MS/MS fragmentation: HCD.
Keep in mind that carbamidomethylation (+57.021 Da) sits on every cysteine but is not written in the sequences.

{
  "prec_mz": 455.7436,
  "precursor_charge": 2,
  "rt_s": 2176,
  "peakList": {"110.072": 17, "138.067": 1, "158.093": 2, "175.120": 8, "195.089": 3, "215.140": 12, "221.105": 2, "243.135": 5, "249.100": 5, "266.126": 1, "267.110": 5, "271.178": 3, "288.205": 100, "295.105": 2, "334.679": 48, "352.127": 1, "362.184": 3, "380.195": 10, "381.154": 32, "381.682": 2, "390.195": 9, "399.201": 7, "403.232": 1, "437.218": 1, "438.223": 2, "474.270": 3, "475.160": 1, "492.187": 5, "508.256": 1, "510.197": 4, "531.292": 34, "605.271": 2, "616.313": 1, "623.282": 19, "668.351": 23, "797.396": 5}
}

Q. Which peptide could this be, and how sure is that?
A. IEHGADIR
Reliability: secure, 99%
Other contenders: nothing close

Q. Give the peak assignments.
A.
immonium H: 110.07
y1-NH3: 158.09
y1: 175.12
internal-HG: 195.09
a2: 215.14
b2: 243.14
internal-EH-H2O: 249.10
internal-HGA: 266.13
internal-EH: 267.11
y2-NH3: 271.18
y2: 288.21
y6²⁺: 334.68
b3-H2O: 362.18
b3: 380.20
internal-HGAD: 381.15
y7-H2O²⁺: 390.20
y7²⁺: 399.20
y3: 403.23
b4: 437.22
y4: 474.27
b5: 508.26
y5: 531.29
b6-H2O: 605.27
b6: 623.28
y6: 668.35
y7: 797.40

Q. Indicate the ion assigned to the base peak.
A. The peak at m/z 288.205 comes from y2, that is, the last 2 residues (IR), charge 1+.

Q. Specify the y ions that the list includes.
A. y1, y2, y3, y4, y5, y6 and y7.